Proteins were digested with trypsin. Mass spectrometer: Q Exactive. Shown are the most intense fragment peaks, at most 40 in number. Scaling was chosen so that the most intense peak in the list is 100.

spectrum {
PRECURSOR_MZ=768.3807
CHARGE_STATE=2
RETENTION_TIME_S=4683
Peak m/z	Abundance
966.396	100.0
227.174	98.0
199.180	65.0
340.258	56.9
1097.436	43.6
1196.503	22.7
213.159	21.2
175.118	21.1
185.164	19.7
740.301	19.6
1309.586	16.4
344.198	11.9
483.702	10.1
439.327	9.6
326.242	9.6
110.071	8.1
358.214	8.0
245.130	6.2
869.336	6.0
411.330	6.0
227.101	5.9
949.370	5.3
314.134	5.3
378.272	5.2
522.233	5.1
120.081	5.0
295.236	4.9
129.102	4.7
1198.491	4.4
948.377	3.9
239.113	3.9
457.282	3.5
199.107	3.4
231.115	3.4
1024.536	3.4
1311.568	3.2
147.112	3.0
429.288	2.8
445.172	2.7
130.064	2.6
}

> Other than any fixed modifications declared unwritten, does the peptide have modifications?
No modification to report.

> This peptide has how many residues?
Peptide length = 13 residues.

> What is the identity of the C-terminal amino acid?
Arginine, i.e. R.

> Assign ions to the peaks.
175.118	y1
185.164	internal LV-28
199.107	internal PE-28
199.180	a2
213.159	internal LV
227.101	internal PE
227.174	b2
231.115	internal VM
314.134	internal PES
326.242	internal ILV
340.258	b3
344.198	internal LVM
411.330	a4
439.327	b4
445.172	internal MPES
457.282	internal ILVM
483.702	y8^2
522.233	y4
740.301	y6
948.377	y8-18
949.370	y8-17
966.396	y8
1097.436	y9
1196.503	y10
1309.586	y11

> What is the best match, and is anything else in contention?
LILVMPESMSMER
Estimated probability: 0.99

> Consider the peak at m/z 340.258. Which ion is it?
It is b3 at m/z 340.258: the first 3 residues (LIL), charge 1+.